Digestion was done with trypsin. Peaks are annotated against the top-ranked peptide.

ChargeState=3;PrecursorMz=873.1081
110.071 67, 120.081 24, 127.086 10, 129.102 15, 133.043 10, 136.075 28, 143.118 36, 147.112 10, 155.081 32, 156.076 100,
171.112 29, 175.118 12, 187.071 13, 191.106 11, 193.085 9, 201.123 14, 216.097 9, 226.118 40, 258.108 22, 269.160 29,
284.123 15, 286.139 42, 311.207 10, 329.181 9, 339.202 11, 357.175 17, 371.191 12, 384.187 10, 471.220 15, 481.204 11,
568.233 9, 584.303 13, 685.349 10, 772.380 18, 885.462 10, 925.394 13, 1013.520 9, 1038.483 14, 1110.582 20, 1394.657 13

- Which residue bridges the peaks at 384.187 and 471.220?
  The residue matching the gap of 87.033 is serine (S), residue mass 87.032.

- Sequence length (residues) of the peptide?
  The peptide is 26 residues long.

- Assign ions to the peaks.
  156.076  y1
110.071  imm. H
286.139  b3
226.118  PGA internal
143.118  a2
155.081  PG internal
171.112  b2
269.160  y2
258.108  ADA internal
1110.582  y11
772.380  y7
357.175  b4
471.220  y4
201.123  LS internal
584.303  y5
187.071  AD internal
1394.657  b14
371.191  ADAL internal
339.202  LPGA internal
481.204  HLDD internal
127.086  PG-28 internal
685.349  b7
885.462  y8
384.187  y3
1013.520  y10
329.181  a4
216.097  TN internal

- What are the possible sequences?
  1. VADALTNAASHLDDLPGALSTLSDLH - confident, 99%

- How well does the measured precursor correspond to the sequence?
  m/z calculated: 873.1083. Resulting error: -0.2 ppm.